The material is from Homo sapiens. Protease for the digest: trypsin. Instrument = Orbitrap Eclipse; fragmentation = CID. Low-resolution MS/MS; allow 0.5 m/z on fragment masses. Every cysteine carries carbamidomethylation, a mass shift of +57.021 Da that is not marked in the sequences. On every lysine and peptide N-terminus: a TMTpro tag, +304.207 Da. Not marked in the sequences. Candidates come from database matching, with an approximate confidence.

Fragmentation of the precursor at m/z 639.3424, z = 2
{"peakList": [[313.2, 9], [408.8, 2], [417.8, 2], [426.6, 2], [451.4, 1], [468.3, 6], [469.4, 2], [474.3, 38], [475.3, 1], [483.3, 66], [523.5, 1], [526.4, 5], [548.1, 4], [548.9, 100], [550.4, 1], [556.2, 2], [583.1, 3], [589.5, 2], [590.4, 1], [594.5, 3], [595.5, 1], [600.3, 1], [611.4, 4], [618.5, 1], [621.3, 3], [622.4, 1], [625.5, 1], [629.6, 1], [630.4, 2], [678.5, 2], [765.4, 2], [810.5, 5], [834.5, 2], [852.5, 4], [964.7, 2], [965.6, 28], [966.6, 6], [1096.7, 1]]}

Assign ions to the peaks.
m/z 313.2: y2+ +MY
m/z 810.5: y7+
m/z 468.3: b1+ +Y
m/z 678.5: b3+ +PL
m/z 852.5: b5+ +SS
m/z 965.6: b6+ +L
m/z 1096.7: b7+ +M
m/z 834.5: b5-H2O+
m/z 630.4: parent-H2O++
m/z 469.4: b1+ isotope
m/z 966.6: b6+ isotope

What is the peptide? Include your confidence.
YPLSSLMY, 0.99

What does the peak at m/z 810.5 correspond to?
m/z 810.5: y7+, the last 7 residues (PLSSLMY), charge 1+.

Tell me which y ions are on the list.
y2 and y7.

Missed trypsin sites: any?
Zero.